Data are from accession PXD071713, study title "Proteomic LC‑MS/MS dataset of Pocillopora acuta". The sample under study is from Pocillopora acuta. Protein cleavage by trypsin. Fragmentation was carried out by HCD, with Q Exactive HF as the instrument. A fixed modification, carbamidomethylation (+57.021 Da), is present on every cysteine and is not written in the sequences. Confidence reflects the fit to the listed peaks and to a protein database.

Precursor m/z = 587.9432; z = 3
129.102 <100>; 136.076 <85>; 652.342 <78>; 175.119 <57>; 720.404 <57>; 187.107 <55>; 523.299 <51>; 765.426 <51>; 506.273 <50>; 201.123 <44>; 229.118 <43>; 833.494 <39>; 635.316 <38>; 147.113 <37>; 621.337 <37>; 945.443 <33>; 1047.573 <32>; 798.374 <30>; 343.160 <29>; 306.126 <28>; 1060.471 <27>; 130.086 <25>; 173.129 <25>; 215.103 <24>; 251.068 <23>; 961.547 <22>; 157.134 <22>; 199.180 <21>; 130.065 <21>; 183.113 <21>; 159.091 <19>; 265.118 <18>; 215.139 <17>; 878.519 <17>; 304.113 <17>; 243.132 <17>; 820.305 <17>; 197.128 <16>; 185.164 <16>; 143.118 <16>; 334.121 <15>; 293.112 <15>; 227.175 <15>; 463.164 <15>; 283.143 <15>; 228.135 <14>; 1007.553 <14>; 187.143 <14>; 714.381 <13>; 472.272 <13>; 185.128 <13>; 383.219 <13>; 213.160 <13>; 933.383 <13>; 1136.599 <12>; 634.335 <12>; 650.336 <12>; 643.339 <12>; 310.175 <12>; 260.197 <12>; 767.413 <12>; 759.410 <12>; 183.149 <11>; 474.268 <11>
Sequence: M[+15.9949]WEYEELLEGYKR
Match confidence: 0.99
PTMs: oxidation on M1; Chemical formula: C80H116N18O25S; Precursor error: -0.1 ppm; Bond coverage: 9 of 12; Residues the ladder does not order: M1-W2, G10-K12
Annotation: 136.076 -> imm Y | 159.091 -> imm W | 175.119 -> y1 | 306.126 -> a2 | 334.121 -> b2 | 383.219 -> y6^2 | 463.164 -> b3 | 506.273 -> y4-NH3 | 523.299 -> y4 | 634.335 -> y5-H2O | 635.316 -> y5-NH3 | 650.336 -> y10^2 | 652.342 -> y5 | 765.426 -> y6 | 878.519 -> y7 | 1007.553 -> y8 | 1136.599 -> y9